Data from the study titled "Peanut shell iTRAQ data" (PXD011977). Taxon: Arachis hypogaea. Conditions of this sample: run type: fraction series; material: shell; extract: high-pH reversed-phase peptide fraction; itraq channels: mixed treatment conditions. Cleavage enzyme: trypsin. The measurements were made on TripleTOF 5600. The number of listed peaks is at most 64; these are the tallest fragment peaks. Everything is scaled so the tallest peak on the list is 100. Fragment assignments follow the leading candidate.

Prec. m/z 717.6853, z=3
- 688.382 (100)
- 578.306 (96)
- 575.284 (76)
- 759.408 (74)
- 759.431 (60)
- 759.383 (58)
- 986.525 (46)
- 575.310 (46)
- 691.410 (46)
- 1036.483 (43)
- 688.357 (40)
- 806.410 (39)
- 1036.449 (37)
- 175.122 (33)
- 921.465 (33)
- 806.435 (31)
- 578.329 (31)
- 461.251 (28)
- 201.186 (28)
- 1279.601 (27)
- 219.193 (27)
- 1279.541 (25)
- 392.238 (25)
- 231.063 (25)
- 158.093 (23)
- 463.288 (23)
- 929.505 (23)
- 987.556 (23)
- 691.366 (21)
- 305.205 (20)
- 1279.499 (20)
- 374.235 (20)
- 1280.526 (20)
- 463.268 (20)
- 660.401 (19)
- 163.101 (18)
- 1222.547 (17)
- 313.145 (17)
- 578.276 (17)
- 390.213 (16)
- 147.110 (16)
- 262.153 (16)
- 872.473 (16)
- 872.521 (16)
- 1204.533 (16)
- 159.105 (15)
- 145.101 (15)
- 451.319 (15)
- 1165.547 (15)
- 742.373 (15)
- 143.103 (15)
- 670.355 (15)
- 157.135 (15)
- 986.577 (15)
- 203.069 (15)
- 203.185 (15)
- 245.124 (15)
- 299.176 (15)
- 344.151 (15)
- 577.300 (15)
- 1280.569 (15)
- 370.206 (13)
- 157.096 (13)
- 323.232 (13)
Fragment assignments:
m/z 175.122: y1 +R
m/z 262.153: y2 +S
m/z 390.213: y3 +Q
m/z 461.251: y4 +A
m/z 575.284: y5 +N
m/z 688.382: y6 +L
m/z 759.408: y7 +A
m/z 929.505: y9 +GL
m/z 986.525: y10 +G
m/z 392.238: b1 +[iTRAQ8plex]-S
m/z 463.288: b2 +A
m/z 578.306: b3 +D
m/z 691.410: b4 +L
m/z 806.410: b5 +D
m/z 921.465: b6 +D
m/z 1036.483: b7 +D
m/z 1165.547: b8 +E
m/z 1222.547: b9 +G
m/z 1279.541: b10 +G
m/z 158.093: y1-NH3
m/z 245.124: y2-NH3
m/z 670.355: y6-H2O
m/z 742.373: y7-NH3
m/z 1204.533: b9-H2O
m/z 203.069: DD-CO internal
m/z 231.063: DD internal
m/z 299.176: ALN internal
m/z 344.151: DLD internal
Match: [iTRAQ8plex]-SADLDDDEGGLALNAQSR [very strong, 99%]
Formula: C80[13C]7H143N26[15N]O36 | Theoretical neutral mass: 2150.0394 Da | Mass error: -2.5 ppm | Cleavages seen: 17 of 17 | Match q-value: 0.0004